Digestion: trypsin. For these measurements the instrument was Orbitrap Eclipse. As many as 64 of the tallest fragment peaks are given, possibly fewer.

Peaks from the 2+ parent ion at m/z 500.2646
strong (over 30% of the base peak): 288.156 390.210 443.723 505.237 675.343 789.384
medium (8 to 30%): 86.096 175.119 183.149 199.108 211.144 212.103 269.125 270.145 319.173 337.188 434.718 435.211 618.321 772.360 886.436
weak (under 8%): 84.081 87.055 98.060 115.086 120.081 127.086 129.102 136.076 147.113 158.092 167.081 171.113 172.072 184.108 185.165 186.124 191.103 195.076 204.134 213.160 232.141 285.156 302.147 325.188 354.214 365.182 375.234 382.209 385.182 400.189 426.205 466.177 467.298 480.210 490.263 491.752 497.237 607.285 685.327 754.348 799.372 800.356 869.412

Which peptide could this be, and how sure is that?
- LPNGLDASGR	very strong

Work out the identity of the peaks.
443.723 [y9(2+)]; 789.384 [y8]; 675.343 [y7]; 505.237 [y5]; 390.210 [y4]; 435.211 [y9-NH3(2+)]; 886.436 [y9]; 212.103 [int PN]; 86.096 [imm L/I]; 183.149 [a2]; 434.718 [y9-H2O(2+)]; 772.360 [y8-NH3]; 618.321 [y6]; 175.119 [y1]; 269.125 [int PNG]; 319.173 [y3]; 211.144 [b2]; 491.752 [precursor-NH3(2+)]; 171.113 [int GL]; 382.209 [b4]; 184.108 [int PN-CO]; 354.214 [a4]; 497.237 [int PNGLD]; 87.055 [imm N]; 158.092 [y1-NH3]; 232.141 [y2]; 869.412 [y9-NH3]; 285.156 [int NGL]; 365.182 [b4-NH3]; 172.072 [int NG]; 325.188 [b3]; 302.147 [y3-NH3]